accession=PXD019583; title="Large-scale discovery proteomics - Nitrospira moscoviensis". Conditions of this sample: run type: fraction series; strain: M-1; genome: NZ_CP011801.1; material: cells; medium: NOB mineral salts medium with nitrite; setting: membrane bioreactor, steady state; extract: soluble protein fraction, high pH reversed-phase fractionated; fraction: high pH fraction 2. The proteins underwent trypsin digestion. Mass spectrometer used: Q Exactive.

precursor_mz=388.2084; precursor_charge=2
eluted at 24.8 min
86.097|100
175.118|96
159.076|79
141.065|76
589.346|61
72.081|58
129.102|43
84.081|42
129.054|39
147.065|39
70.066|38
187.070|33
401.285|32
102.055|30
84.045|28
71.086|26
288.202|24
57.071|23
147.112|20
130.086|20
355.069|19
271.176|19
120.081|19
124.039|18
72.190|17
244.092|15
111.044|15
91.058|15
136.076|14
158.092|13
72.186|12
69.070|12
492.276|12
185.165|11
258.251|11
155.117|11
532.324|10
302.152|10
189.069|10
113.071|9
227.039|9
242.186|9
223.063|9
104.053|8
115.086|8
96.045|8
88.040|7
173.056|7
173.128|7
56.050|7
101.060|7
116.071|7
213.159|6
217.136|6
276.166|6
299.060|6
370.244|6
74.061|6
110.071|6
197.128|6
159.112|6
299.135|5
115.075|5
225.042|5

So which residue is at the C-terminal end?
The residue is arginine (R).

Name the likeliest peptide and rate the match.
1. GEGMILR: 0.99

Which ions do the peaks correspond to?
175.12 (y1); 288.20 (y2); 401.29 (y3); 532.32 (y4); 589.35 (y5); 187.07 (b2); 244.09 (b3); 158.09 (y1-NH3); 271.18 (y2-NH3); 159.08 (a2); 302.15 (int. GMI); 84.05 (immonium E-H2O); 86.10 (immonium L/I); 102.06 (immonium E); 104.05 (immonium M)

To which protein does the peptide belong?
Protein argonaute (NITMOv2_3729, A0A0K2GGQ5), residues 282 to 288.